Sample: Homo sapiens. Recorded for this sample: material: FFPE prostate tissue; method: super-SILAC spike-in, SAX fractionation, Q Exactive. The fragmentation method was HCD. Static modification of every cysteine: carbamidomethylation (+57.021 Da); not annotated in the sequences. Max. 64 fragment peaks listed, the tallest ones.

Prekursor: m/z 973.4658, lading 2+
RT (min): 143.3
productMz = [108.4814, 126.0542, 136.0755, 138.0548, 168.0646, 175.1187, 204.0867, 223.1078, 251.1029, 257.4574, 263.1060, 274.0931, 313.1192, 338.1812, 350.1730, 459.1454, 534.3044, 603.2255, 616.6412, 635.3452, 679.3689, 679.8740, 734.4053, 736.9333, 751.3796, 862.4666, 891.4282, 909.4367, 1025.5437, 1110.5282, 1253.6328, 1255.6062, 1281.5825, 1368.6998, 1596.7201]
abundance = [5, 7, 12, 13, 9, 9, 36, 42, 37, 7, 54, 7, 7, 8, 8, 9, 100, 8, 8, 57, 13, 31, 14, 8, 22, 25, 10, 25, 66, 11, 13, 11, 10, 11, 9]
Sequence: SYVNNN[Deamidated]DIYQVTPVYR
Probability: 0.60
Runners-up: SYVN[Deamidated]NNDIYQVTPVYR [0.20]; SYVNN[Deamidated]NDIYQVTPVYR [0.15]
Too few site-determining ions to place the modification firmly.
Protein's organism: Homo sapiens; Precursor neutral mass: 1944.917 Da
Identified fragments for the first candidate: imm. Y 136.0755; y1 175.1187; a2 223.1078; b2 251.1029; y2 338.1812; b3 350.1730; internal-NNN[Deamidated]D 459.1454; y4 534.3044; y5 635.3452; y6 734.4053; y7 862.4666; y8 1025.5437; y10 1253.6328; y11 1368.6998